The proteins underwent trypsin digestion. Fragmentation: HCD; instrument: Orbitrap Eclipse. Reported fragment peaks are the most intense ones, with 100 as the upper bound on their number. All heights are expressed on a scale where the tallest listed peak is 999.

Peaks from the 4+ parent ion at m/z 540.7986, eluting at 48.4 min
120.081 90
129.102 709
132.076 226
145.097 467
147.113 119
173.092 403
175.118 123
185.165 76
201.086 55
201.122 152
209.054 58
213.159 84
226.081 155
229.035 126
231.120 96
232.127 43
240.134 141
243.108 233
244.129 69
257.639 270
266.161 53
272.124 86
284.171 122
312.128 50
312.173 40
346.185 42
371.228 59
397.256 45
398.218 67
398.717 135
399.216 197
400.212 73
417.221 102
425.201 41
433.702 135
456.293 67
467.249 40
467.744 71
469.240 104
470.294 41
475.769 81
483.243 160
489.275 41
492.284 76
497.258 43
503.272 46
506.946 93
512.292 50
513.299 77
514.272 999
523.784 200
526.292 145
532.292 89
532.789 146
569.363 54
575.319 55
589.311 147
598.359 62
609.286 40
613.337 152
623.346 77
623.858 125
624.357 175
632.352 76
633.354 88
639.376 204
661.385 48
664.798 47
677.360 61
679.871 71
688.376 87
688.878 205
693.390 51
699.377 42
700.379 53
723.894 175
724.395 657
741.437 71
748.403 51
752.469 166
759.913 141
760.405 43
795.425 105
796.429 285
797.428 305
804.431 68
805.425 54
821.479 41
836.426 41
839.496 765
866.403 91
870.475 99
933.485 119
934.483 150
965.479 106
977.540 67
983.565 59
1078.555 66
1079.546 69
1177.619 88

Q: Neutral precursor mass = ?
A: Evaluating 4 × (m/z − 1.00728) gives 2159.165 Da.

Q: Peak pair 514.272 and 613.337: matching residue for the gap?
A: A residue mass of 99.068, that of valine (V), matches the observed gap of 99.065.

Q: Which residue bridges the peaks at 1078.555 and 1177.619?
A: The distance between the peaks is 99.064, which fits the residue mass of valine (V), 99.068.

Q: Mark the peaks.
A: {"514.272": "y_5", "257.639": "y_5++", "243.108": "AGN internal", "639.376": "y_12-NH3++", "483.243": "b_8++", "613.337": "y_6", "589.311": "b_10++", "433.702": "b_7++", "175.118": "y_1", "965.479": "b_8", "417.221": "y_4", "870.475": "y_8", "866.403": "b_7", "1177.619": "b_10", "513.299": "y_14+++", "492.284": "y_9++", "741.437": "y_7", "1078.555": "b_9", "598.359": "y_11++", "983.565": "y_9", "371.228": "b_3", "346.185": "y_3", "470.294": "VLEK internal"}

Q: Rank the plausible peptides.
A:
1. LKEHDQDVLVLEKVPAGNR (prob. 99%)

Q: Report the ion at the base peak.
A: It is y_5 at m/z 514.272: the last 5 residues (PAGNR), charge 1+.

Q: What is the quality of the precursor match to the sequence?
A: m/z (calc) = 540.7997; error = -2.1 ppm.

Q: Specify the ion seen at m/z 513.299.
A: m/z 513.299 = y_14+++; the last 14 residues (QDVLVLEKVPAGNR), charge 3+.

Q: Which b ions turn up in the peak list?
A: b3, b7, b8, b9 and b10.